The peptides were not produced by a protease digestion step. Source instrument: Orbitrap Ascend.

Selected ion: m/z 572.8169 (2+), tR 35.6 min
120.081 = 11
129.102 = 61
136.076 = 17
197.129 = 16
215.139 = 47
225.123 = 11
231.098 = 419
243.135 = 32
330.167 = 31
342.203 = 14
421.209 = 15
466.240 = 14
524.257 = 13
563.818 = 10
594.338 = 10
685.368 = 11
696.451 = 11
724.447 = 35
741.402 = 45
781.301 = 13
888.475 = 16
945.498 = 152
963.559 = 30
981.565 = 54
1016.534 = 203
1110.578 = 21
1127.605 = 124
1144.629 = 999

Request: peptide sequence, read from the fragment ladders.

The uncharged mass of the precursor at m/z 572.8169 (2+) is 1143.619 Da.

y ladder, starting at 19.018 for water plus a proton, read from the C-terminus:
y? 466.240: +447.222 = an unread stretch
y? 594.338: +128.098 = K
y? 741.402: +147.064 = F
y? 888.475: +147.073 = F
y? 945.498: +57.023 = G
y? 1016.534: +71.036 = A
Step from the final y ion to the whole peptide (MH+): 128.09 = K

Reading, N- to C-terminus: KAGFFK(447.222 Da) (unresolved stretches are given as masses).

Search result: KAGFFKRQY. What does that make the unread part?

Gap 447.222 -> RQY (447.223)
Whole peptide: calculated 1143.619 Da, measured 1143.619.

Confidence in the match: 99%
Peak annotations: {"F immonium": 120.08, "Y immonium": 136.08, "y3": 466.24, "precursor-H2O^2": 563.82, "y4": 594.34, "y5": 741.40, "y6": 888.48, "y7": 945.50, "b8": 963.56, "y8": 1016.53, "precursor": 1144.63}